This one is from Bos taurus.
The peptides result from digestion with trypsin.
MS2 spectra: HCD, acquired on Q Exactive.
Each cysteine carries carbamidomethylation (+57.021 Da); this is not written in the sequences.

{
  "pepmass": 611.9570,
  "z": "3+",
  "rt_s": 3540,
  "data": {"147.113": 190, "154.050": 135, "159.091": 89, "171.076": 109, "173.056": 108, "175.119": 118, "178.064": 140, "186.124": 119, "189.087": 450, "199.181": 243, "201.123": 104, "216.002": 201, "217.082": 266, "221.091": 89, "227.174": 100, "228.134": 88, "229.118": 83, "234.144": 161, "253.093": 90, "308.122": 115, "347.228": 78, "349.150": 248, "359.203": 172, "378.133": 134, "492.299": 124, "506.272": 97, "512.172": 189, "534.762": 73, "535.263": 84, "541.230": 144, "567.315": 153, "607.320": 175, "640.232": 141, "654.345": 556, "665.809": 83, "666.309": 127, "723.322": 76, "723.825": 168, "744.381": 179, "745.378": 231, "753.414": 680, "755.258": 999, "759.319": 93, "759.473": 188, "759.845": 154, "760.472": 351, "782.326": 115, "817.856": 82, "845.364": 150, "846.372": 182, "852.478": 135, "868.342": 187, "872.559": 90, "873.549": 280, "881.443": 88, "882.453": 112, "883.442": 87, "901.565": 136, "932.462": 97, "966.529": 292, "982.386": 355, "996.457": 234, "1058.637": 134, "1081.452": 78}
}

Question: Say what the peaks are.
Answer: 147.113 is y1, 234.144 is y2, 253.093 is b2, 308.122 is internal SGY, 347.228 is y3, 378.133 is b7^2, 512.172 is b5, 541.230 is b10^2, 567.315 is y5, 640.232 is b6, 654.345 is y6, 753.414 is y7, 755.258 is b7, 852.478 is y8, 868.342 is b8, 966.529 is y9, 982.386 is b9, 1081.452 is b10

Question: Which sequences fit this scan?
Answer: HDSGDQDINVVSGYISK (prob. 99%)

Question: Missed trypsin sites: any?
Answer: There are none.